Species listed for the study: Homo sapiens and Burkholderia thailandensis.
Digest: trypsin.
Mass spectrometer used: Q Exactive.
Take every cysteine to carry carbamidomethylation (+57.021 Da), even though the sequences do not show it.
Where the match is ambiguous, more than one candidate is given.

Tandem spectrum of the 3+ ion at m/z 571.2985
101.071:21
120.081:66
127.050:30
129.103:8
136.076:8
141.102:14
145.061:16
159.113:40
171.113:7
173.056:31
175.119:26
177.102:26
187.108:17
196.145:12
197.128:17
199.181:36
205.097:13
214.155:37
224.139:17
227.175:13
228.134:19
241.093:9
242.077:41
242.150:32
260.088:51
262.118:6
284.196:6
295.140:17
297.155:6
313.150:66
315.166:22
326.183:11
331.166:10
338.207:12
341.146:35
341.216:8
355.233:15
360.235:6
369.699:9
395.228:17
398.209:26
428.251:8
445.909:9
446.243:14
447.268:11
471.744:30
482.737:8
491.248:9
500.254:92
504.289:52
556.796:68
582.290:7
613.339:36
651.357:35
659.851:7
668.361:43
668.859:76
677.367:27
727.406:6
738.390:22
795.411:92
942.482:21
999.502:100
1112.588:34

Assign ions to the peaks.
175.119 = y1 +R; 360.235 = y3 +GK; 447.268 = y4 +S; 224.139 = y4²⁺; 504.289 = y5 +G; 651.357 = y6 +F; 326.183 = y6²⁺; 738.390 = y7 +S; 369.699 = y7²⁺; 795.411 = y8 +G; 398.209 = y8²⁺; 942.482 = y9 +F; 471.744 = y9²⁺; 999.502 = y10 +G; 500.254 = y10²⁺; 1112.588 = y11 +I; 556.796 = y11²⁺; 613.339 = y12²⁺ +L; 677.367 = y13²⁺ +Q; 173.056 = b2 +GD; 260.088 = b3 +S; 491.248 = y10-H2O²⁺; 668.361 = y13-H2O²⁺; 668.859 = y13-NH3²⁺; 242.077 = b3-H2O; 341.146 = b4-H2O; 582.290 = b6-H2O; 145.061 = a2; 159.113 = internal SV-CO; 171.113 = internal IG; 177.102 = internal GF-CO; 187.108 = internal SV; 199.181 = internal LI-CO; 205.097 = internal GF; 214.155 = internal QL-CO; 227.175 = internal LI; 228.134 = internal VQ; 242.150 = internal QL; 262.118 = internal GFG; 284.196 = internal LIG; 297.155 = internal SVQ-H2O; 315.166 = internal SVQ; 341.216 = internal VQL; 355.233 = internal QLI; 428.251 = internal SVQL; 101.071 = imm Q; 120.081 = imm F

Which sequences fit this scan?
GDSVQLIGFGSFGSGKR [99%]

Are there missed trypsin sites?
missed=1; after K16.